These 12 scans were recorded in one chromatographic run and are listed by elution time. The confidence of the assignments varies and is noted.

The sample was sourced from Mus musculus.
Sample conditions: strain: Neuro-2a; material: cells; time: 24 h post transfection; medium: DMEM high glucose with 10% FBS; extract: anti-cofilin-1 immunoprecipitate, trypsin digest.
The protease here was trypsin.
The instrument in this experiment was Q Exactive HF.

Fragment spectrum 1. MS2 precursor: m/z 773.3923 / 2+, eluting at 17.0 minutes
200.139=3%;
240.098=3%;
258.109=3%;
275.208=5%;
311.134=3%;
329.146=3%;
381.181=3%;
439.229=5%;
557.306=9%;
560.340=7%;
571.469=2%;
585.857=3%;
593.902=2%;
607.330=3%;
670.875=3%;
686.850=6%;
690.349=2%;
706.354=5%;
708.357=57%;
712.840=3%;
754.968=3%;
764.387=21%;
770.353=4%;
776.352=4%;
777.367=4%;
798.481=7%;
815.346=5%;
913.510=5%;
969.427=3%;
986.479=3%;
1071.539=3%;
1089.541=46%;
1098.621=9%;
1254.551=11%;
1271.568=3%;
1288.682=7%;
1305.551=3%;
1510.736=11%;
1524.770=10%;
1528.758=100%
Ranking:
1. QEAKPSTEDLGDKK	very likely
Mods: none; Share of listed intensity explained: 31%
Peak assignments:
200.139=3% [?];
240.098=3% [b2-H2O];
258.109=3% [b2];
275.208=5% [y2];
311.134=3% [b3-H2O];
329.146=3% [b3];
381.181=3% [?];
439.229=5% [b4-H2O];
557.306=9% [?];
560.340=7% [y5];
571.469=2% [?];
585.857=3% [?];
593.902=2% [?];
607.330=3% [?];
670.875=3% [?];
686.850=6% [?];
690.349=2% [?];
706.354=5% [?];
708.357=57% [?];
712.840=3% [?];
754.968=3% [?];
764.387=21% [prec-H2O^2+];
770.353=4% [?];
776.352=4% [?];
777.367=4% [?];
798.481=7% [?];
815.346=5% [?];
913.510=5% [?];
969.427=3% [b9-NH3];
986.479=3% [?];
1071.539=3% [y10-H2O];
1089.541=46% [y10];
1098.621=9% [?];
1254.551=11% [b12-NH3];
1271.568=3% [b12];
1288.682=7% [y12];
1305.551=3% [?];
1510.736=11% [?];
1524.770=10% [?];
1528.758=100% [?]

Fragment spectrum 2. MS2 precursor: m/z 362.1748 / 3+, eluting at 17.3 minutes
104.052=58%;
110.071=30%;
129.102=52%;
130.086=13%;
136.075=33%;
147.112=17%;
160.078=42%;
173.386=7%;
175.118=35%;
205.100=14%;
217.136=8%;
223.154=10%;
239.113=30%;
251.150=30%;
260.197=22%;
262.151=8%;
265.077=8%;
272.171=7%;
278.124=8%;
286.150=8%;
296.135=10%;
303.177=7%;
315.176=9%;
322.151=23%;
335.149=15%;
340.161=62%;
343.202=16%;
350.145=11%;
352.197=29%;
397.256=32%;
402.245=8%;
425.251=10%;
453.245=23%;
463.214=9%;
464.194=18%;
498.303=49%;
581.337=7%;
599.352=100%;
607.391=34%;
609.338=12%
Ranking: not identified

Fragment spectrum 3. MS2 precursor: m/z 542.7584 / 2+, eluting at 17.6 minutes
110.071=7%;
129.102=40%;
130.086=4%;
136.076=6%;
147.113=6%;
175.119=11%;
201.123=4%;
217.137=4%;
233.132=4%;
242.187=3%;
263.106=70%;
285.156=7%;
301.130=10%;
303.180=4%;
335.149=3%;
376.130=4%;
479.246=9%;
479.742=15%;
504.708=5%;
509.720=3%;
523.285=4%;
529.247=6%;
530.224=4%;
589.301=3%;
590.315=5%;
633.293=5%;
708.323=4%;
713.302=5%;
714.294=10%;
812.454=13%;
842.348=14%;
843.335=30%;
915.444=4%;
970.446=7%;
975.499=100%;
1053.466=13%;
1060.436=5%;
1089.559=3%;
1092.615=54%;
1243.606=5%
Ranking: none found

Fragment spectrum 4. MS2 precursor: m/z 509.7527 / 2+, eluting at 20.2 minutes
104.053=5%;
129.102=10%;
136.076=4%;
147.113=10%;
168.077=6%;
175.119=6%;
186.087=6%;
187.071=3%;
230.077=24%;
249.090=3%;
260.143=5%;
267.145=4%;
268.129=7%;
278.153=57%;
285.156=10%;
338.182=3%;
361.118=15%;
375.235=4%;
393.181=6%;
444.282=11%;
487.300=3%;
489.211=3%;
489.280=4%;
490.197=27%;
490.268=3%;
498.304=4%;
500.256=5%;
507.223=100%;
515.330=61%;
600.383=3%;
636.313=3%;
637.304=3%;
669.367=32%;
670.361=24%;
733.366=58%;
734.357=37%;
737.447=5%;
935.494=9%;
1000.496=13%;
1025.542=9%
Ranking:
1. QGVPM[Oxidation]N[Deamidated]SLR	very likely
Mods: oxidation on M5 and deamidation on N6; Share of listed intensity explained: 14%; Source protein: Small ubiquitin-related modifier 1 (Sumo1, P63166); Residues: 55-63
Peak assignments:
104.053=5% [imm(M)];
129.102=10% [?];
136.076=4% [?];
147.113=10% [?];
168.077=6% [b2-H2O];
175.119=6% [y1];
186.087=6% [b2];
187.071=3% [?];
230.077=24% [?];
249.090=3% [?];
260.143=5% [?];
267.145=4% [b3-H2O];
268.129=7% [b3-NH3];
278.153=57% [?];
285.156=10% [b3];
338.182=3% [?];
361.118=15% [?];
375.235=4% [y3];
393.181=6% [?];
444.282=11% [?];
487.300=3% [?];
489.211=3% [?];
489.280=4% [?];
490.197=27% [?];
490.268=3% [?];
498.304=4% [?];
500.256=5% [?];
507.223=100% [?];
515.330=61% [?];
600.383=3% [?];
636.313=3% [?];
637.304=3% [?];
669.367=32% [?];
670.361=24% [?];
733.366=58% [?];
734.357=37% [y6];
737.447=5% [?];
935.494=9% [?];
1000.496=13% [?];
1025.542=9% [?]

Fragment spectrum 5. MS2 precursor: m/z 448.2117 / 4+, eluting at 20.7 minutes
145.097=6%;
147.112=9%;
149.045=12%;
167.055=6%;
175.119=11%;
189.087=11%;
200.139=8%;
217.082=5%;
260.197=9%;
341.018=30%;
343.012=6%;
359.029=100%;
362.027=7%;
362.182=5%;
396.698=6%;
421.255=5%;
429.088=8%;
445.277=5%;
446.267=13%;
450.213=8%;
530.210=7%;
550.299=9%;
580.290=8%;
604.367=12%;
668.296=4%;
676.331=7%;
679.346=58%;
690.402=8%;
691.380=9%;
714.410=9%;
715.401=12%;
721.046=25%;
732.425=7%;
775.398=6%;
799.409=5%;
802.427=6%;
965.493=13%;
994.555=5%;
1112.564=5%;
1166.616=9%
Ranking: no peptide assigned

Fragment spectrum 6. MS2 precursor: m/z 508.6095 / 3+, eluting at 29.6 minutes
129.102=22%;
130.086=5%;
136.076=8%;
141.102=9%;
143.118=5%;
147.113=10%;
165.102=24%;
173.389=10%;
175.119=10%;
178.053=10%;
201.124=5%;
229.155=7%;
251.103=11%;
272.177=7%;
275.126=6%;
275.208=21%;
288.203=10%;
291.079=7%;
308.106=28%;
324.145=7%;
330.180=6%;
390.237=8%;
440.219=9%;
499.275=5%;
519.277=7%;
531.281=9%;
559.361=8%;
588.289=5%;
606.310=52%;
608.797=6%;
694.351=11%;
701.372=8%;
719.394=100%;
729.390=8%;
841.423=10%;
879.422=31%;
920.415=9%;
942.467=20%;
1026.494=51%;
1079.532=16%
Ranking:
1. SLAGFQDSILTDKK with an M+1 precursor	long shot
2. MELLQ[Deamidated]QAHQRIR	long shot
3. MELLQQ[Deamidated]AHQRIR	long shot
4. MELLQQAHQ[Deamidated]RIR	long shot
Peak assignments (best match):
129.102=22% [y1-H2O];
130.086=5% [y1-NH3];
136.076=8% [?];
141.102=9% [?];
143.118=5% [?];
147.113=10% [y1];
165.102=24% [?];
173.389=10% [?];
175.119=10% [?];
178.053=10% [?];
201.124=5% [b2];
229.155=7% [?];
251.103=11% [?];
272.177=7% [?];
275.126=6% [?];
275.208=21% [y2];
288.203=10% [?];
291.079=7% [?];
308.106=28% [?];
324.145=7% [?];
330.180=6% [?];
390.237=8% [y3];
440.219=9% [?];
499.275=5% [?];
519.277=7% [?];
531.281=9% [?];
559.361=8% [?];
588.289=5% [?];
606.310=52% [?];
608.797=6% [?];
694.351=11% [?];
701.372=8% [?];
719.394=100% [?];
729.390=8% [?];
841.423=10% [?];
879.422=31% [?];
920.415=9% [?];
942.467=20% [?];
1026.494=51% [?];
1079.532=16% [?]

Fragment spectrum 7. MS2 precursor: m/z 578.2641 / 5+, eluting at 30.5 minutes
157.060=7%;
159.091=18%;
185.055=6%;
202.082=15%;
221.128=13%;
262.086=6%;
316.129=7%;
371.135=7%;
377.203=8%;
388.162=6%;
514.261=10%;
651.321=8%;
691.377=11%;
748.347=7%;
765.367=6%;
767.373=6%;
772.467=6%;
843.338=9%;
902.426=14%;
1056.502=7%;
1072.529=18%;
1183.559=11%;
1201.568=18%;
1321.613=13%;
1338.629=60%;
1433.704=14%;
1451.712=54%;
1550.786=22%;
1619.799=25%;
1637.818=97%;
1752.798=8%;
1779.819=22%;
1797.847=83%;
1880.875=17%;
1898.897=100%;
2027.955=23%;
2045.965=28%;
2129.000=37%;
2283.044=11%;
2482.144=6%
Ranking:
1. SNWEAGNTFT[Dehydrated]C[Carbamidomethyl]SVLHEGLHNHHTEK	long shot
2. SNWEAGNT[Dehydrated]FTC[Carbamidomethyl]SVLHEGLHNHHTEK	long shot
3. SNWEAGNTFTC[Carbamidomethyl]S[Dehydrated]VLHEGLHNHHTEK	long shot
4. SNWE[Dehydrated]AGNTFTC[Carbamidomethyl]SVLHEGLHNHHTEK	long shot
The fragments leave the site open.
Peak assignments (best match):
157.060=7% [?];
159.091=18% [imm(W)];
185.055=6% [b2-NH3];
202.082=15% [b2];
221.128=13% [?];
262.086=6% [?];
316.129=7% [int WE];
371.135=7% [b3-NH3];
377.203=8% [y3];
388.162=6% [b3];
514.261=10% [y4];
651.321=8% [y5];
691.377=11% [?];
748.347=7% [y19^3+];
765.367=6% [y6];
767.373=6% [?];
772.467=6% [?];
843.338=9% [?];
902.426=14% [y7];
1056.502=7% [?];
1072.529=18% [y9];
1183.559=11% [y10-H2O];
1201.568=18% [y10];
1321.613=13% [y11-NH3];
1338.629=60% [y11];
1433.704=14% [y12-H2O];
1451.712=54% [y12];
1550.786=22% [y13];
1619.799=25% [y14-H2O];
1637.818=97% [y14];
1752.798=8% [?];
1779.819=22% [y15-H2O];
1797.847=83% [y15];
1880.875=17% [y16];
1898.897=100% [?];
2027.955=23% [y17];
2045.965=28% [?];
2129.000=37% [y18];
2283.044=11% [y20-NH3];
2482.144=6% [y22-H2O]

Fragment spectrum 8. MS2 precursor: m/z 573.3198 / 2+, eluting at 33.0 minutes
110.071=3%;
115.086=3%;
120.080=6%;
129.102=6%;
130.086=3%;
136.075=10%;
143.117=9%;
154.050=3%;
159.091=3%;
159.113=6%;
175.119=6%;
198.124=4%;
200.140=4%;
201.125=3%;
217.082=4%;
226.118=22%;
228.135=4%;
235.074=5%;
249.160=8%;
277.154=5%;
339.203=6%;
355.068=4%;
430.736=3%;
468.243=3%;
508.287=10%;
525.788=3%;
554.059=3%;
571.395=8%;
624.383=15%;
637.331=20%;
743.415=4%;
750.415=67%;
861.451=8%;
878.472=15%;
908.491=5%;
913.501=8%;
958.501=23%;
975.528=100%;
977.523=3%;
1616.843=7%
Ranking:
1. AVPQLQ[Deamidated]GYLR	near certain
Mods: deamidation on Q6; Share of listed intensity explained: 74%; Source protein: Large ribosomal subunit protein eL6 (Rpl6, P47911); Residues: 271-280
Peak assignments:
110.071=3% [?];
115.086=3% [?];
120.080=6% [?];
129.102=6% [?];
130.086=3% [?];
136.075=10% [imm(Y)];
143.117=9% [a2];
154.050=3% [?];
159.091=3% [?];
159.113=6% [?];
175.119=6% [y1];
198.124=4% [int PQ-CO];
200.140=4% [?];
201.125=3% [?];
217.082=4% [?];
226.118=22% [int PQ];
228.135=4% [?];
235.074=5% [?];
249.160=8% [int YL-CO];
277.154=5% [int YL];
339.203=6% [int PQL];
355.068=4% [?];
430.736=3% [?];
468.243=3% [int PQLQ[Deamidated]];
508.287=10% [y4];
525.788=3% [?];
554.059=3% [?];
571.395=8% [?];
624.383=15% [?];
637.331=20% [y5];
743.415=4% [?];
750.415=67% [y6];
861.451=8% [y7-NH3];
878.472=15% [y7];
908.491=5% [?];
913.501=8% [?];
958.501=23% [y8-NH3];
975.528=100% [y8];
977.523=3% [?];
1616.843=7% [?]

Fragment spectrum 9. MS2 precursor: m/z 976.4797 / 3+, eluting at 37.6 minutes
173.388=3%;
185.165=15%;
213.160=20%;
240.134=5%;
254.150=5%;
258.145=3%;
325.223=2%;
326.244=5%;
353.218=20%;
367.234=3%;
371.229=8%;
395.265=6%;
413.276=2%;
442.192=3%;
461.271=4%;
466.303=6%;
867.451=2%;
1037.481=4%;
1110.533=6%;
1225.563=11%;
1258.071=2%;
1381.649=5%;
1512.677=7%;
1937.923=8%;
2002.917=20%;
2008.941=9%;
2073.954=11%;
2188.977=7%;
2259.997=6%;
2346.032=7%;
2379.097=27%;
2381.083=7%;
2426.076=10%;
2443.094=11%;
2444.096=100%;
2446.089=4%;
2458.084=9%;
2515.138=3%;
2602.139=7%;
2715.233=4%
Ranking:
1. LVEASSSGVSVLSLC[Carbamidomethyl]EKGDAMIMEETGK	long shot
2. LSYKASGYTFTSYWMDWVKQRPGR	long shot
The evidence is split between these peptides.
Peak assignments (best match):
173.388=3% [?];
185.165=15% [a2];
213.160=20% [b2];
240.134=5% [?];
254.150=5% [?];
258.145=3% [?];
325.223=2% [?];
326.244=5% [?];
353.218=20% [?];
367.234=3% [?];
371.229=8% [?];
395.265=6% [?];
413.276=2% [?];
442.192=3% [?];
461.271=4% [?];
466.303=6% [?];
867.451=2% [?];
1037.481=4% [?];
1110.533=6% [?];
1225.563=11% [?];
1258.071=2% [y24^2+];
1381.649=5% [?];
1512.677=7% [?];
1937.923=8% [?];
2002.917=20% [?];
2008.941=9% [?];
2073.954=11% [?];
2188.977=7% [?];
2259.997=6% [?];
2346.032=7% [?];
2379.097=27% [?];
2381.083=7% [?];
2426.076=10% [?];
2443.094=11% [?];
2444.096=100% [?];
2446.089=4% [?];
2458.084=9% [?];
2515.138=3% [y24];
2602.139=7% [?];
2715.233=4% [y26]

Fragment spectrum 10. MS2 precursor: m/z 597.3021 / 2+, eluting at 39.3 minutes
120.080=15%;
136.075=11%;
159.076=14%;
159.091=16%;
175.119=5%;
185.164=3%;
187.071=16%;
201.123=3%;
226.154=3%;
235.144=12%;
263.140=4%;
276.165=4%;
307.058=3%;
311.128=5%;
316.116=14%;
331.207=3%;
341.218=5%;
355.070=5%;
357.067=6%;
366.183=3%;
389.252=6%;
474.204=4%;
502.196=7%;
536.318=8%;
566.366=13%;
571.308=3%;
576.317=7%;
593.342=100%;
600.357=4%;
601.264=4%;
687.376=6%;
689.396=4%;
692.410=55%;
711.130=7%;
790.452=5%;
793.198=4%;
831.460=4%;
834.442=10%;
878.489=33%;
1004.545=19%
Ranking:
1. DAQ[Deamidated]WVGFITR	near certain
Mods: deamidation on Q3; Share of listed intensity explained: 67%; Source protein: Acid ceramidase (Asah1, Q9WV54); Residues: 244-253
Peak assignments:
120.080=15% [imm(F)];
136.075=11% [?];
159.076=14% [a2];
159.091=16% [imm(W)];
175.119=5% [y1];
185.164=3% [?];
187.071=16% [b2];
201.123=3% [?];
226.154=3% [?];
235.144=12% [?];
263.140=4% [?];
276.165=4% [y2];
307.058=3% [?];
311.128=5% [?];
316.116=14% [b3];
331.207=3% [?];
341.218=5% [?];
355.070=5% [?];
357.067=6% [?];
366.183=3% [?];
389.252=6% [y3];
474.204=4% [?];
502.196=7% [b4];
536.318=8% [y4];
566.366=13% [?];
571.308=3% [?];
576.317=7% [y5-NH3];
593.342=100% [y5];
600.357=4% [?];
601.264=4% [b5];
687.376=6% [?];
689.396=4% [?];
692.410=55% [y6];
711.130=7% [?];
790.452=5% [?];
793.198=4% [?];
831.460=4% [?];
834.442=10% [?];
878.489=33% [y7];
1004.545=19% [?]

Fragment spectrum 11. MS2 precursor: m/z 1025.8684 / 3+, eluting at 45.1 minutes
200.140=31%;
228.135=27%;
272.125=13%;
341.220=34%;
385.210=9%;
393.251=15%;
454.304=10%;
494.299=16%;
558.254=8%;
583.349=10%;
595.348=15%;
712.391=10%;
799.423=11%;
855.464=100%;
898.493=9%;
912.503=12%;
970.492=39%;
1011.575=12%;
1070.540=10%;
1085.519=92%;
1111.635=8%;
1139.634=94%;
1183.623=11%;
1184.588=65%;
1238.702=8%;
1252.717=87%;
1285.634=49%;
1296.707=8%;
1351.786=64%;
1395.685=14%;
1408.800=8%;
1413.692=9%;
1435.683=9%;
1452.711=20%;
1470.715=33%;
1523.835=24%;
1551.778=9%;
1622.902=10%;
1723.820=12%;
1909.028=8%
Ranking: unknown

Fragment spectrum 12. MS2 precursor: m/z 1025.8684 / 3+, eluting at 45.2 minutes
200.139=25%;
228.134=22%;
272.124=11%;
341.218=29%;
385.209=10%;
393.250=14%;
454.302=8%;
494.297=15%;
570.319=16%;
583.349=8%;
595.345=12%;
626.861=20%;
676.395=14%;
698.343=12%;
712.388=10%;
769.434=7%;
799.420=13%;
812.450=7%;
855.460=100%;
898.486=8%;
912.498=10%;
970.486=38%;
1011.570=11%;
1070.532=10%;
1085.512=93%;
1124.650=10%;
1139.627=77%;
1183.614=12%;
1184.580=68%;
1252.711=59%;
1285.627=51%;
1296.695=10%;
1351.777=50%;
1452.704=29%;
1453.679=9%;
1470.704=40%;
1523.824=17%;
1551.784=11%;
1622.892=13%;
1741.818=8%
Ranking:
1. NIILEEGKEILVGDVGQ[Ammonia-loss]TVDDPYTTFVK	toss-up
Peak assignments:
200.139=25% [a2];
228.134=22% [b2];
272.124=11% [int VGD];
341.218=29% [b3];
385.209=10% [int LVGD];
393.250=14% [y3];
454.302=8% [b4];
494.297=15% [y4];
570.319=16% [b10^2+];
583.349=8% [b5];
595.345=12% [y5];
626.861=20% [b11^2+];
676.395=14% [b12^2+];
698.343=12% [?];
712.388=10% [b6];
769.434=7% [?];
799.420=13% [?];
812.450=7% [?];
855.460=100% [y7];
898.486=8% [?];
912.498=10% [?];
970.486=38% [y8];
1011.570=11% [?];
1070.532=10% [?];
1085.512=93% [y9];
1124.650=10% [?];
1139.627=77% [b10];
1183.614=12% [?];
1184.580=68% [y10];
1252.711=59% [b11];
1285.627=51% [y11];
1296.695=10% [?];
1351.777=50% [b12];
1452.704=29% [?];
1453.679=9% [y13];
1470.704=40% [?];
1523.824=17% [b14];
1551.784=11% [?];
1622.892=13% [b15];
1741.818=8% [?]